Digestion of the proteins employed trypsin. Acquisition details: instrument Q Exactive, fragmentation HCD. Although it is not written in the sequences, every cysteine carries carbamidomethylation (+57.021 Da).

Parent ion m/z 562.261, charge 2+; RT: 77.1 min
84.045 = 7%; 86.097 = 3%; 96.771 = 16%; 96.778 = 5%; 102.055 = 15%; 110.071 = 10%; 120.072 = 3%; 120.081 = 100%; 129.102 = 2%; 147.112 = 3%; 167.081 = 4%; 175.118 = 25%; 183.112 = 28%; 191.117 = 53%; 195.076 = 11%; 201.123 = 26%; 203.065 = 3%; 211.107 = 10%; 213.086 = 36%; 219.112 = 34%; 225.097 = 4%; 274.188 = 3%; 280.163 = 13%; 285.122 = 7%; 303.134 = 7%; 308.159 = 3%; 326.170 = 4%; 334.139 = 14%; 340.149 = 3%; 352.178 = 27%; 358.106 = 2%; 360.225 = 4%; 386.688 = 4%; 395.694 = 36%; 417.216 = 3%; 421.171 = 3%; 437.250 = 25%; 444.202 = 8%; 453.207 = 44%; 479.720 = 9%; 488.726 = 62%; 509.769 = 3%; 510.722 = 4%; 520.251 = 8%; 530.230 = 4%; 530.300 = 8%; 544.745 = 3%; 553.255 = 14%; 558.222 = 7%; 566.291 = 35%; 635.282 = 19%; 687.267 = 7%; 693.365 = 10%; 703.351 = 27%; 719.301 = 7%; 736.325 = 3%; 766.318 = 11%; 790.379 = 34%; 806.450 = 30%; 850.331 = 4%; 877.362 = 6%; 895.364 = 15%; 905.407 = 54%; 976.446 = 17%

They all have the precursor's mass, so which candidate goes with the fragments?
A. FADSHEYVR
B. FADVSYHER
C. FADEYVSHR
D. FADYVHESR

Choose A, FADSHEYVR. b and y ions matched: 18 for A, 9 for B, 9 for C and 9 for D.

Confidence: confident
Annotation:
- 84.045: E-H2O immonium
- 102.055: E immonium
- 110.071: H immonium
- 120.081: F immonium
- 175.118: y1
- 191.117: a2
- 203.065: int(DS)
- 219.112: b2
- 225.097: int(SH)
- 274.188: y2
- 334.139: b3
- 352.178: y5++
- 386.688: y6-H2O++
- 395.694: y6++
- 421.171: b4
- 437.250: y3
- 444.202: y7-H2O++
- 453.207: y7++
- 479.720: y8-H2O++
- 488.726: y8++
- 530.230: a5
- 553.255: parent-H2O++
- 558.222: b5
- 566.291: y4
- 687.267: b6
- 703.351: y5
- 790.379: y6
- 850.331: b7
- 905.407: y7
- 976.446: y8